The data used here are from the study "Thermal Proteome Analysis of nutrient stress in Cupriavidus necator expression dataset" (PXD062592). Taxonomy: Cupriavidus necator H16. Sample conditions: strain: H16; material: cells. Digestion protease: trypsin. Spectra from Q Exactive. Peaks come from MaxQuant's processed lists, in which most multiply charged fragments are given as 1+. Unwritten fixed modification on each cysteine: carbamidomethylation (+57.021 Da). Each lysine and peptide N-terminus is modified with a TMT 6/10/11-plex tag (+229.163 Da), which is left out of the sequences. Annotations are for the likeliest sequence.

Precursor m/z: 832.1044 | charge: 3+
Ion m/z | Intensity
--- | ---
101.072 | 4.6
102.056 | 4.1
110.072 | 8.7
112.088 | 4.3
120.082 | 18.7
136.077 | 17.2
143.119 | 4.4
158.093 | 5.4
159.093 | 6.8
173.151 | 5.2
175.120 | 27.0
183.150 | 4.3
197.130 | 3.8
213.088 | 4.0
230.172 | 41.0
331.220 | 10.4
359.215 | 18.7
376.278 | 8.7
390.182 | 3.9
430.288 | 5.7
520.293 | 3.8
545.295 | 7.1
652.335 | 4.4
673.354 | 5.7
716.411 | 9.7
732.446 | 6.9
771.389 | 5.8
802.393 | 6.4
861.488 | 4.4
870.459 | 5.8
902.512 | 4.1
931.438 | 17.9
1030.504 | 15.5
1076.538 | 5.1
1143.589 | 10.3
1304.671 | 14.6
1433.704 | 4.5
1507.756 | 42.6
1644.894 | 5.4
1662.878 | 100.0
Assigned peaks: 175.120 is y1 +R, 716.411 is y6, 902.512 is y8 +SV, 1030.504 is b7, 158.093 is y1-17, 101.072 is Q immonium, 102.056 is E immonium, 112.088 is R-17 immonium, 136.077 is Y immonium, 230.172 is cleaved tag
Candidates:
1. QLEAM[Oxidation]PDGGTYAISVPLAPYR	60%
Precursor neutral mass: 2493.291 Da